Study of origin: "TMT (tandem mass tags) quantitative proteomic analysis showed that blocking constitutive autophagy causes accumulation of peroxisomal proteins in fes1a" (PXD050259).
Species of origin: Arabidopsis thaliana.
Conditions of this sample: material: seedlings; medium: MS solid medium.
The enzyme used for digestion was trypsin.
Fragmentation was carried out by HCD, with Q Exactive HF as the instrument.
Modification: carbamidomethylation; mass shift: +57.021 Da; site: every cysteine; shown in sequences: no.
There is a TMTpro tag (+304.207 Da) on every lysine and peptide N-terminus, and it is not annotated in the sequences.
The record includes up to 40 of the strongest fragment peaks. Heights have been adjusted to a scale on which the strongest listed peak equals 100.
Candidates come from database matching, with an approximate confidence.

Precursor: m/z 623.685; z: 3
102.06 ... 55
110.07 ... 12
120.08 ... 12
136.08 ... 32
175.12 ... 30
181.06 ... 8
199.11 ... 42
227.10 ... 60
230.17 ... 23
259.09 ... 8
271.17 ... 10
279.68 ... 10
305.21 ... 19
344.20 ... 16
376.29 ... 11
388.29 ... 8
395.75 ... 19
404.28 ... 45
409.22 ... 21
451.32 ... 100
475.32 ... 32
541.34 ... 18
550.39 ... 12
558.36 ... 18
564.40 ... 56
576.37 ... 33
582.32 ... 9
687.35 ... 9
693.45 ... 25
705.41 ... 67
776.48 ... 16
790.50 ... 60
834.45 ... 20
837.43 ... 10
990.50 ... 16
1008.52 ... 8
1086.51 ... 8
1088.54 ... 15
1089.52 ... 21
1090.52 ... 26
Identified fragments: 451.32 y1 | 705.41 b4 | 227.10 PE internal | 790.50 y4 | 564.40 y2 | 102.06 E immonium | 404.28 b1 | 199.11 PE-CO internal | 576.37 b3 | 475.32 b2 | 693.45 y3 | 834.45 b5 | 305.21 cleaved tag | 395.75 y4(2+) | 558.36 b3-H2O | 990.50 b7-H2O | 376.29 a1 | 1008.52 b7 | 259.09 EE internal
Likeliest peptide: VATEESSAPEIK
Match confidence: confident
Modified residues: only the fixed ones; Elemental formula: C69[13C]14H139N15[15N]4O28; Monoisotopic mass: 1868.0388 Da; Explained intensity: 68%; Bonds covered: 10 of 11; Observed mass: 1868.033 Da; Order not shown by the fragments: none